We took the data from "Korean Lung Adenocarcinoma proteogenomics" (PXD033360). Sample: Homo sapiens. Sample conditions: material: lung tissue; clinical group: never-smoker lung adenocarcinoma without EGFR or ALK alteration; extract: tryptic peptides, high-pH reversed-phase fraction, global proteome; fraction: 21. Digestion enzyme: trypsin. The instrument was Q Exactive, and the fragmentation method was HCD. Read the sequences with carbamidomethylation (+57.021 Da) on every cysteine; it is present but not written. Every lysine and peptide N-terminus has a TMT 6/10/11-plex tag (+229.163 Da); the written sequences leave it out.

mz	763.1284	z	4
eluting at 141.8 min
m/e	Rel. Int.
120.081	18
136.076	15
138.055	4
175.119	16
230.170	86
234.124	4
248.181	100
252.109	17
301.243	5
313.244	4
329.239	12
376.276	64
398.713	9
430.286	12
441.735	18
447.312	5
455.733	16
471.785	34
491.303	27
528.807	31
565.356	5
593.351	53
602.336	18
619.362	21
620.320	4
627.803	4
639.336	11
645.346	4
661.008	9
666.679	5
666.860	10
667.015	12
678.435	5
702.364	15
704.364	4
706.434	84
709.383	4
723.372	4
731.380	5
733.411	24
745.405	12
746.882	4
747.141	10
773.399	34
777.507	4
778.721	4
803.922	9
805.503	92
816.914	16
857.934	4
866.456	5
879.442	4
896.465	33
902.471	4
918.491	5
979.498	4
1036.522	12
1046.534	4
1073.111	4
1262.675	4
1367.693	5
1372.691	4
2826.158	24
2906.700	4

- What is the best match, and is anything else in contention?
  VTYLVHNFEEGGGVAM[Oxidation]GM[Oxidation]YNQDK
Probability: 99%
Alternatives: none

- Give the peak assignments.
  120.081 [imm(F)]; 136.076 [imm(Y)]; 230.170 [intact tag]; 252.109 [int HN]; 301.243 [a1]; 329.239 [b1]; 376.276 [y1]; 430.286 [b2]; 471.785 [b6 2+]; 491.303 [y2]; 528.807 [b7 2+]; 565.356 [a3]; 593.351 [b3]; 602.336 [b8 2+]; 619.362 [y3]; 666.860 [b9 2+]; 678.435 [a4]; 706.434 [b4]; 731.380 [b10 2+]; 733.411 [y4]; 777.507 [a5]; 805.503 [b5]; 816.914 [b13 2+]; 857.934 [b14-NH3 2+]; 866.456 [b14 2+]; 879.442 [y5-NH3]; 896.465 [y5]; 979.498 [y6-CH4SO]; 1036.522 [y7-CH4SO]

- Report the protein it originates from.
  Isocitrate dehydrogenase [NADP] cytoplasmic (IDH1, O75874), residues 165 to 187.

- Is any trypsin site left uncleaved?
  Missed cleavages: none.

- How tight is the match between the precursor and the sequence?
  theoretical_mz=763.1254; error=+3.9 ppm.

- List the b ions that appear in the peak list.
  b1, b2, b3, b4, b5, b6, b7, b8, b9, b10, b13 and b14.